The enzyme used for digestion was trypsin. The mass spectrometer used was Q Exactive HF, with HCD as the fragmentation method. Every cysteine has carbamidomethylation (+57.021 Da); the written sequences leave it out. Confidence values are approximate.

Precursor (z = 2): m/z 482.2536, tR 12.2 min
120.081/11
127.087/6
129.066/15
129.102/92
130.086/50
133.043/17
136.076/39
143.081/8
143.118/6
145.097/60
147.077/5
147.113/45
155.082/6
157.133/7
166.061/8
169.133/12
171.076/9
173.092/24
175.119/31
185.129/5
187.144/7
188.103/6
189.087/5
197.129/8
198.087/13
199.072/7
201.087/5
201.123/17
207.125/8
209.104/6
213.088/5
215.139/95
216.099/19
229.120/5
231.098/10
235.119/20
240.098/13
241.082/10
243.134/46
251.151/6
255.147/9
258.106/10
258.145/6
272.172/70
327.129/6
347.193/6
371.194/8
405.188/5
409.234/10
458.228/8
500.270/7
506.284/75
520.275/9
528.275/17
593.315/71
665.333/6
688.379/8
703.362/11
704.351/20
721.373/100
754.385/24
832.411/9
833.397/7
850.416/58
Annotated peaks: 175.119 y1, 272.172 y2, 409.234 y3, 506.284 y4, 593.315 y5, 721.373 y6, 850.416 y7, 243.134 b2, 371.194 b3, 458.228 b4, 255.147 y2-NH3, 703.362 y6-H2O, 704.351 y6-NH3, 832.411 y7-H2O, 833.397 y7-NH3, 215.139 a2, 188.103 internal QS-CO, 198.087 internal QS-H2O, 207.125 internal PH-CO, 216.099 internal QS, 235.119 internal PH, 240.098 internal EQ-H2O, 258.106 internal EQ
Candidates, best first:
1) IEQSPHPR (0.99)
Chemical formula: C41H66N14O13 | Calculated mass: 962.4934 Da | Share of listed intensity explained: 54% | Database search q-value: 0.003 | Peptide ends: one end was not made by the enzyme | Residues the ladder does not order: none